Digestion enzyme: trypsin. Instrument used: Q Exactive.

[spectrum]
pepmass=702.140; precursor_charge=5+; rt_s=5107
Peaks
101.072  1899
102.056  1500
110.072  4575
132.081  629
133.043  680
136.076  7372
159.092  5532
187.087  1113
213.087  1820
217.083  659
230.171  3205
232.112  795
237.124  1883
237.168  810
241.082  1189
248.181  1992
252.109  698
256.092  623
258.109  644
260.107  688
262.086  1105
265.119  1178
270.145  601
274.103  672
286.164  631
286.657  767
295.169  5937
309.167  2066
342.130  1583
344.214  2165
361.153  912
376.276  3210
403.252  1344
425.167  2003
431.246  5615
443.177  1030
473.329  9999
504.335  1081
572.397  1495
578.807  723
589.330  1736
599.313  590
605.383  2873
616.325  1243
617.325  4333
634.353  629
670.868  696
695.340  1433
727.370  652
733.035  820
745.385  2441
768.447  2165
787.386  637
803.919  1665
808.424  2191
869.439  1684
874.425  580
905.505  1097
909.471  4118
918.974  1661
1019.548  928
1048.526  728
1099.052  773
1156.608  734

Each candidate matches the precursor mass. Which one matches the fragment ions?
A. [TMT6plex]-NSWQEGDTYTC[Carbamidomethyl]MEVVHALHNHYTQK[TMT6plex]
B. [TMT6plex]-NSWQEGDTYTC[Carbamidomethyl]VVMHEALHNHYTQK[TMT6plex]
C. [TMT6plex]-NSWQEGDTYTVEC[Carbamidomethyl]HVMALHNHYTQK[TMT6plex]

B
Matched b and y ions per candidate: 18 for A, 21 for B and 18 for C.

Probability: 0.99
Peak identities: 101.07 (imm Q) | 102.06 (imm E) | 110.07 (imm H) | 133.04 (imm C(cam)) | 136.08 (imm Y) | 159.09 (imm W) | 217.08 (internal DT) | 230.17 (tag ion) | 232.11 (internal C[Carbamidomethyl]V-CO) | 237.12 (internal TY-CO) | 252.11 (internal HN) | 256.09 (internal GDT-H2O) | 258.11 (internal QE) | 260.11 (internal C[Carbamidomethyl]V) | 262.09 (internal TC[Carbamidomethyl]) | 265.12 (internal TY) | 274.10 (internal GDT) | 344.21 (b1) | 361.15 (internal TC[Carbamidomethyl]V) | 376.28 (y1) | 403.25 (a2) | 431.25 (b2) | 504.34 (y2) | 578.81 (y7^2+) | 589.33 (a3) | 599.31 (b3-H2O) | 605.38 (y3) | 617.33 (b3) | 670.87 (y9^2+) | 727.37 (b4-H2O) | 733.04 (y16^3+) | 745.39 (b4) | 768.45 (y4) | 787.39 (y17^3+) | 803.92 (y11^2+) | 869.44 (y12^2+) | 874.43 (b5) | 905.51 (y5) | 918.97 (y13^2+) | 1019.55 (y6) | 1048.53 (y15^2+) | 1099.05 (y16^2+) | 1156.61 (y7)